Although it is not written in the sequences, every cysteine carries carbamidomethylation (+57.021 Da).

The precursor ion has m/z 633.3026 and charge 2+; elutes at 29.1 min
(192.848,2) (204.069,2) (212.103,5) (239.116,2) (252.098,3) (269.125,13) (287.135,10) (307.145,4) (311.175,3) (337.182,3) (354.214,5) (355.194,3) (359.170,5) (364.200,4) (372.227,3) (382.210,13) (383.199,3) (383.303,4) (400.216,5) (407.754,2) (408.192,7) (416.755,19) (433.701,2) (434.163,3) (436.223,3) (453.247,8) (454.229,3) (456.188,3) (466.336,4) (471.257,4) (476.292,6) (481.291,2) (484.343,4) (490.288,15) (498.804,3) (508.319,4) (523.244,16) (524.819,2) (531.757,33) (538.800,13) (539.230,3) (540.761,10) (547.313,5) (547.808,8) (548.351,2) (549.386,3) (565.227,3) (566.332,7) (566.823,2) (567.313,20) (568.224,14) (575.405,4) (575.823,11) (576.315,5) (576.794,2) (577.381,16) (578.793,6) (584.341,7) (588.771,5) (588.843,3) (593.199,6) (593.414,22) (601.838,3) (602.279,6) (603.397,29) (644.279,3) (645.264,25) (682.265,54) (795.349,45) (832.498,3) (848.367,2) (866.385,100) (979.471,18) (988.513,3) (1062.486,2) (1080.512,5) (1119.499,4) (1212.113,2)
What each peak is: 307.15 y2 +CK, 408.19 y3 +T, 568.22 y4 +C, 682.27 y5 +N, 795.35 y6 +L, 866.39 y7 +A, 433.70 y7++, 979.47 y8 +I, 1080.51 y9 +T, 540.76 y9++, 287.14 b3 +ANT, 400.22 b4 +I, 471.26 b5 +A, 584.34 b6 +L, 1119.50 b10, 848.37 y7-H2O, 531.76 y9-H2O++, 269.13 b3-H2O, 382.21 b4-H2O, 453.25 b5-H2O, 454.23 b5-NH3, 566.33 b6-H2O, 567.31 b6-NH3, 372.23 a4
Matches:
  ANTIALNCTCK [firm]
Modifications: only the fixed ones | Molecular formula: C50H88N16O18S2 | Calculated mass: 1264.5904 Da | Precursor mass error: +0.2 ppm | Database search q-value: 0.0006 | Observed mass: 1264.591 Da | Specificity: one end was not made by the enzyme

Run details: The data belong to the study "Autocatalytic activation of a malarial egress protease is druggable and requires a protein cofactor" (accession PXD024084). Source organism: Plasmodium falciparum 3D7. The sample: material: schizonts (in human erythrocytes); extract: anti-HA immunoprecipitate, SDS-PAGE gel band; fraction: gel band J. For digestion, trypsin was used. Data were collected with CID fragmentation on Orbitrap Fusion Lumos.